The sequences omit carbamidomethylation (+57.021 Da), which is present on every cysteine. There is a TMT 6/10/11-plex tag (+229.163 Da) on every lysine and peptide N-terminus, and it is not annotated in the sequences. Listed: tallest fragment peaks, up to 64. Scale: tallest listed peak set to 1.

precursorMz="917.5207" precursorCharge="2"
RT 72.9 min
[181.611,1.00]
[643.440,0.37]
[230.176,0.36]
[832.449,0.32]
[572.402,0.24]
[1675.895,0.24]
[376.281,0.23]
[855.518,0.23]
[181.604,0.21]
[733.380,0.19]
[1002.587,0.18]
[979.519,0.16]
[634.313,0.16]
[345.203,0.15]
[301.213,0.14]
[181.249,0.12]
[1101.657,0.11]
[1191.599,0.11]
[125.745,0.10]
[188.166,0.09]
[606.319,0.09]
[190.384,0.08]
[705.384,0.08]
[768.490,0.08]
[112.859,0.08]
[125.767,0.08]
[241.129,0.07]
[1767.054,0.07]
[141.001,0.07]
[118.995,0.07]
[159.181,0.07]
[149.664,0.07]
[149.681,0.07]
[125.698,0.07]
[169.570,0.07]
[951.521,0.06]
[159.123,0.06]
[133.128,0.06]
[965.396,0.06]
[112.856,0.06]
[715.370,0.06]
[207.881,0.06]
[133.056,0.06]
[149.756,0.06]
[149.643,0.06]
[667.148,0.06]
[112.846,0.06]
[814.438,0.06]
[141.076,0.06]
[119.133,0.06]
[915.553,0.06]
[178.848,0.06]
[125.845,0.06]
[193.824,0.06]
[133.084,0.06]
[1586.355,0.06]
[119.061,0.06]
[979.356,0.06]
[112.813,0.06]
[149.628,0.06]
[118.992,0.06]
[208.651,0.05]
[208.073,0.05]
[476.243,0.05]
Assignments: 376.281 y1+ +K, 572.402 y3+ +PV, 643.440 y4+ +A, 855.518 y6+ +PD, 1002.587 y7+ +F, 1101.657 y8+ +V, 345.203 b1+ +D, 476.243 b2+ +M, 634.313 b4+ +GT, 733.380 b5+ +V, 832.449 b6+ +V, 979.519 b7+ +F, 1191.599 b9+ +PD, 715.370 b5-H2O+, 814.438 b6-H2O+, 606.319 a4+, 705.384 a5+, 951.521 a7+
Proposed peptide: DMGTVVFPDAPVK (0.99)
Modified residues: only the fixed ones
Theoretical neutral mass: 1833.0112 Da
Share of listed intensity explained: 38%
Backbone bonds with an ion: 9 of 12
Protein match: Cytidylate kinase (cmk, P0A6I2)
Location: 132-144
Taxon: Escherichia coli
Stretches of unproven order: G3-T4, P8-D9, P11-V12

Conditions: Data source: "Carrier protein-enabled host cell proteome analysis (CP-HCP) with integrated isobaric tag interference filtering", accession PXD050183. Organism: Escherichia coli. Sample details: strain: DH5-alpha; material: cell lysate digest; medium: LB broth. Peptides were generated by digestion with trypsin. Tandem mass spectra were obtained on Orbitrap Fusion by means of HCD fragmentation.